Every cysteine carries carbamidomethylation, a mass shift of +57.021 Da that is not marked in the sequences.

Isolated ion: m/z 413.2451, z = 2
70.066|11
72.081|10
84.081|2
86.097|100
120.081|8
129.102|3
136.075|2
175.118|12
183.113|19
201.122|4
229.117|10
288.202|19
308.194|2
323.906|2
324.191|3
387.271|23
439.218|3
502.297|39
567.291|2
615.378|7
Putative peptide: (-17.03)-QVLDVLR
Est. probability: 85%
Other candidates: (-17.03)-QVLDVIR (prob. 10%)
Molecular formula: C37H64N10O11 | Protein match: Sulfate adenylyltransferase subunit 1 (cysNC, Q88NA8) | Measured neutral mass: 824.476 Da | Residues whose order the peaks leave open: Q1-V2
Interpreted peaks (top candidate): {"y(1)": 175.118, "y(2)": 288.202, "y(3)": 387.271, "y(4)": 502.297, "y(5)": 615.378, "y(5)++": 308.194, "b(3)": 324.191, "b(4)": 439.218, "a(2)": 183.113, "LD-CO internal": 201.122, "LD internal": 229.117, "immonium V": 72.081, "immonium L/I": 86.097}

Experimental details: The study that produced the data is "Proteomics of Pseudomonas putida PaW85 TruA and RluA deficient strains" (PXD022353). This sample is of Pseudomonas putida KT2440 origin. Digest: trypsin. Acquisition instrument: LTQ Orbitrap XL.